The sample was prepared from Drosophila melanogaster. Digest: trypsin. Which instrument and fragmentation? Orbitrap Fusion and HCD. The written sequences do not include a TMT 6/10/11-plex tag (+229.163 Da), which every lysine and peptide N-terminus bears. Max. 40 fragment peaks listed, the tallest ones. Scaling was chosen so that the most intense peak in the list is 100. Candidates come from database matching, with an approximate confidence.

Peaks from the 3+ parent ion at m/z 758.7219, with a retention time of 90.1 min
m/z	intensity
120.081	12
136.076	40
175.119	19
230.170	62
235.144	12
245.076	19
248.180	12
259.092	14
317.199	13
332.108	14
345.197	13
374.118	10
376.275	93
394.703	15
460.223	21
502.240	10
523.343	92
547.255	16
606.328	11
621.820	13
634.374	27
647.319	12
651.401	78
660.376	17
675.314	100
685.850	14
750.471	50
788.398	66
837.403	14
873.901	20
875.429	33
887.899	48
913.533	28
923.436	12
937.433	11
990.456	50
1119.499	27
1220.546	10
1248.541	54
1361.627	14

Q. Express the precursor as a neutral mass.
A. By the relation M = (m/z − 1.00728) × 3, M is 2273.144 Da.

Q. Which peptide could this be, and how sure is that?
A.
1. DDSQLSDEELYVQFK (99%)

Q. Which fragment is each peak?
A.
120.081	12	imm. F
136.076	40	imm. Y
175.119	19	unknown
230.170	62	intact tag
235.144	12	unknown
245.076	19	int DE
248.180	12	unknown
259.092	14	int EE
317.199	13	a_1
332.108	14	int SDE
345.197	13	b_1
374.118	10	int DEE
376.275	93	y_1
394.703	15	unknown
460.223	21	b_2
502.240	10	unknown
523.343	92	y_2
547.255	16	b_3
606.328	11	unknown
621.820	13	unknown
634.374	27	y_3-NH3
647.319	12	a_4
651.401	78	y_3
660.376	17	unknown
675.314	100	b_4
685.850	14	unknown
750.471	50	y_4
788.398	66	b_5
837.403	14	unknown
873.901	20	unknown
875.429	33	b_6
887.899	48	unknown
913.533	28	y_5
923.436	12	unknown
937.433	11	unknown
990.456	50	b_7
1119.499	27	b_8
1220.546	10	a_9
1248.541	54	b_9
1361.627	14	b_10